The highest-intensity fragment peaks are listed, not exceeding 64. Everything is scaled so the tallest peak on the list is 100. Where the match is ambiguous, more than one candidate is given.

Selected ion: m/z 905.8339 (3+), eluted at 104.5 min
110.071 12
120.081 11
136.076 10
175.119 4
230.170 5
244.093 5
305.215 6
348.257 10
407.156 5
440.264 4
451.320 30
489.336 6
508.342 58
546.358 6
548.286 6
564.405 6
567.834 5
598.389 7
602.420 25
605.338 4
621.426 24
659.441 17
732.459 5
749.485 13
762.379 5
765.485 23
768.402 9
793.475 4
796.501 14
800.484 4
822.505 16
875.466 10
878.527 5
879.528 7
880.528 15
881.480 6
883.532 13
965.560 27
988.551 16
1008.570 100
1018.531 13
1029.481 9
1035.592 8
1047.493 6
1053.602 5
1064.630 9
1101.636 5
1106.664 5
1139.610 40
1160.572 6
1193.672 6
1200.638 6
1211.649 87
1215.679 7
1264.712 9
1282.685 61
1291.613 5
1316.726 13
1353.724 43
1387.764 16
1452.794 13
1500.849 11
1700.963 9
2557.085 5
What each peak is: 451.320 [y1 +K[TMTpro]]; 508.342 [y2 +G]; 621.426 [y3 +L]; 749.485 [y4 +Q]; 878.527 [y5 +E]; 965.560 [y6 +S]; 1064.630 [y7 +V]; 1193.672 [y8 +E]; 1264.712 [y9 +A]; 489.336 [b2 +[TMTpro]-AL]; 602.420 [b3 +I]; 765.485 [b4 +Y]; 822.505 [b5 +G]; 879.528 [b6 +G]; 1008.570 [b7 +E]; 1139.610 [b8 +M]; 732.459 [y4-NH3]; 348.257 [a1]; 244.093 [int(GGE)]; 407.156 [int(YGGE)]; 136.076 [imm Y]; 305.215 [tag ion]
Shortlist: {"[TMTpro]-ALIYGGEMAAAVAEVSEQLGK[TMTpro]": "99%"}
Modified residues: a TMTpro tag on the N-terminus and a TMTpro tag on K21 | Error: -0.4 ppm | Bonds covered: 16 of 20 | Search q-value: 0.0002 | Source protein: Long-chain fatty acid transport protein 1 (Slc27a1, P97849) | Taxon: Rattus norvegicus | Precursor neutral mass: 2714.480 Da | Residues whose order the peaks leave open: A1-L2, A9-V12

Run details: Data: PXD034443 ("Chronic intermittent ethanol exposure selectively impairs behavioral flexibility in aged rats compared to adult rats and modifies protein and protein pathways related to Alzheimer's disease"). Sample source (organism): Rattus norvegicus. Protease for the digest: trypsin. Which instrument? Q Exactive HF.